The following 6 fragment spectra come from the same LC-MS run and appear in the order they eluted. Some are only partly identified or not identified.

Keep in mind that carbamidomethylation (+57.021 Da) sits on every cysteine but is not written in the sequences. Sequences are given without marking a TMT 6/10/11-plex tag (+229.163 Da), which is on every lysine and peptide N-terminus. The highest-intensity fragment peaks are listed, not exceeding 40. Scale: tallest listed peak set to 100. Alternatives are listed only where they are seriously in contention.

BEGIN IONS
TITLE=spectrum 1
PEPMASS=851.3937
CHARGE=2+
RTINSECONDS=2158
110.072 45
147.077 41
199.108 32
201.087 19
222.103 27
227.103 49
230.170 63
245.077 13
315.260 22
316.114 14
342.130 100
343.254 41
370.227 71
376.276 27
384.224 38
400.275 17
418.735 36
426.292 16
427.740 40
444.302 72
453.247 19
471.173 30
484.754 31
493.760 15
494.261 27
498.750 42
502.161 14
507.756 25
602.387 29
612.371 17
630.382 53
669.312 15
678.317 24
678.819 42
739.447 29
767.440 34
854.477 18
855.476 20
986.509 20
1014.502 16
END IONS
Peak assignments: y1 147.077, b1 343.254, b2 444.302, b3 630.382, b4 767.440, b5 854.477, b6 1014.502, b6++ 507.756, b9++ 678.317, y2-NH3 201.087, b2-H2O 426.292, b3-H2O 612.371, b6-H2O++ 498.750, b9-H2O++ 669.312, a1 315.260, a3 602.387, a4 739.447, a6 986.509, int(PE-CO) 199.108, int(PE) 227.103, int(ED) 245.077, int(DEA) 316.114, int(PED) 342.130, int(PEDE) 471.173, int(CPED) 502.161, immonium H 110.072, intact tag 230.170
Top candidate: LTWHSCPEDEAQ
Match confidence: highly likely, 95%

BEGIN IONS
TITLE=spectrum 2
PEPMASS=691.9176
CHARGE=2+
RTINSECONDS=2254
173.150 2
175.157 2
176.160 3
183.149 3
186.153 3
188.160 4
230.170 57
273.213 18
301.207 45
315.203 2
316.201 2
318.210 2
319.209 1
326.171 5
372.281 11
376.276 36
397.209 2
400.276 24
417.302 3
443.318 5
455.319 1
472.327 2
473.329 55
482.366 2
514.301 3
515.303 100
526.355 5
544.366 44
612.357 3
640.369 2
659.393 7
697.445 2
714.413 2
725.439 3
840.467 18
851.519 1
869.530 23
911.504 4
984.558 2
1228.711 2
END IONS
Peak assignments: nothing assigned
Top candidate: unknown
Seems to contain ions of: AVDPIDAPK/2 at m/z 692.42, with y1 376.276, b2 400.276, y2 473.329, b3 515.303, y3 544.366, b4 612.357, y4 659.393, b5 725.439, b6 840.467, y6 869.530, b7 911.504, y7 984.558

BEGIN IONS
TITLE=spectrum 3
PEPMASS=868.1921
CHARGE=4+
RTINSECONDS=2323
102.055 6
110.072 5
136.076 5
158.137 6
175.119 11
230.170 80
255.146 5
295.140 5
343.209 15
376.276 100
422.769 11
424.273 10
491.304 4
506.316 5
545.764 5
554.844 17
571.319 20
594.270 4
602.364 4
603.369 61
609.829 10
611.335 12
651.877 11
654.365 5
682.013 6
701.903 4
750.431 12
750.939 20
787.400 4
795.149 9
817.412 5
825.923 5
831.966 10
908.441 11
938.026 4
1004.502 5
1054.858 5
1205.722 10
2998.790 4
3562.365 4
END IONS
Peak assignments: nothing assigned
Top candidate: no reliable match

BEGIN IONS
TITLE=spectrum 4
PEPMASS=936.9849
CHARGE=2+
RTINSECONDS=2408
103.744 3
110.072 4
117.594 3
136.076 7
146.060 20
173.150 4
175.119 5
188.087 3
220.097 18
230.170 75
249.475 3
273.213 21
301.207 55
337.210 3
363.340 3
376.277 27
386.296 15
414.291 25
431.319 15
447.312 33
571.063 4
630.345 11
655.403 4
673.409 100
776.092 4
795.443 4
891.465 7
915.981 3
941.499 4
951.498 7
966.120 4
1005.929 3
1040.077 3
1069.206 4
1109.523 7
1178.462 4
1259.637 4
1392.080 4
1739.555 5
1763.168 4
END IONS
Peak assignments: nothing assigned
Top candidate: none found

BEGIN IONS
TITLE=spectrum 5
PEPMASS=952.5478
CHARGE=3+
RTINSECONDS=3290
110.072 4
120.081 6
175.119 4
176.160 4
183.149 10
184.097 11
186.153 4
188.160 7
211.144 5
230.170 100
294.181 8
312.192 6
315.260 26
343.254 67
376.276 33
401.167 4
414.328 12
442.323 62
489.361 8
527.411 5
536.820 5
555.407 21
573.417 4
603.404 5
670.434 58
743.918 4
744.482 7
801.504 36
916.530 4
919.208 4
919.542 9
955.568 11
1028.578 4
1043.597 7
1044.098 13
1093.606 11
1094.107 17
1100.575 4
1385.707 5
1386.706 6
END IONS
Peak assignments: nothing assigned
Top candidate: unknown

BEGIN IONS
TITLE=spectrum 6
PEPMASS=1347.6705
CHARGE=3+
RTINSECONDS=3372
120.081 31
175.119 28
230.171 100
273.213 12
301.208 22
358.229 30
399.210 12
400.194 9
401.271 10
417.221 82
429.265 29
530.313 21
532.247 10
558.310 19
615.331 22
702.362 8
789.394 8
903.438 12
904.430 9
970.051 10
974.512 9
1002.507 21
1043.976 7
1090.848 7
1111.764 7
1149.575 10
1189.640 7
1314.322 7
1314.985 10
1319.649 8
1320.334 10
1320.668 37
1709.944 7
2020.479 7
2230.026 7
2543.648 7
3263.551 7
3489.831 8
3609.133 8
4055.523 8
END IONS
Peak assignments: nothing assigned
Top candidate: unknown

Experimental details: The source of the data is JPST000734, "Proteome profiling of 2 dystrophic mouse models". The sample was obtained from Mus musculus. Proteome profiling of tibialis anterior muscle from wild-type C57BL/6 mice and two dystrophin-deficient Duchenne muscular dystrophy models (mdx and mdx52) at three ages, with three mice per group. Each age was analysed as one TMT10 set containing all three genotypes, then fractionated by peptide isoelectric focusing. The sample was digested using trypsin. The fragmentation method was HCD, and the measurements were made on Q Exactive.